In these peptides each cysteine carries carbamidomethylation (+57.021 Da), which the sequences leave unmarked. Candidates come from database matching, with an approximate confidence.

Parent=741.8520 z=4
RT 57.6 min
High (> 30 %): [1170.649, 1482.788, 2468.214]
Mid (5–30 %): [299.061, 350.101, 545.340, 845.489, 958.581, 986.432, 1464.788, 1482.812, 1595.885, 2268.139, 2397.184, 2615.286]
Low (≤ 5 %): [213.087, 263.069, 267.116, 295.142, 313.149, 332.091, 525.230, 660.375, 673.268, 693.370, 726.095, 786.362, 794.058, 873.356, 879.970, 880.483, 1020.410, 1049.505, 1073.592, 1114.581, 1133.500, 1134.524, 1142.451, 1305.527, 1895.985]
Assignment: SDM(ox)FAEN(deam)AWHYIPGGTPDLGKDKIER (high)
Modified residues: oxidation on M3 and deamidation on N7 | Formula: C131H194N34O43S | Calculated mass: 2963.3760 Da
Labelled peaks: int. PD 213.09, int. DM(ox) 263.07, int. PGGT 313.15, b3-H2O 332.09, b3 350.10, int. PGGTPD 525.23, y4 545.34, y5 660.38, y13^2+ 693.37, y7 845.49, y16^2+ 879.97, y9 1073.59, b10-CH4SO 1142.45, y10 1170.65, y14-H2O 1464.79, y14 1482.79, y15 1595.89, y17 1895.99, y20 2268.14, y21 2397.18, y22 2468.21, y23 2615.29

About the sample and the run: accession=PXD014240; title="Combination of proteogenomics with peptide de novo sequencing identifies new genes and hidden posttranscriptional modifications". Species sampled: Sordaria macrospora. Experimental condition: strain: R19027 (wild type); genotype: wild type; genome: PRJNA391581; material: mycelium; time: 7 days; medium: BMM liquid medium; method: trypsin digestion, pH 8. enzyme=trypsin.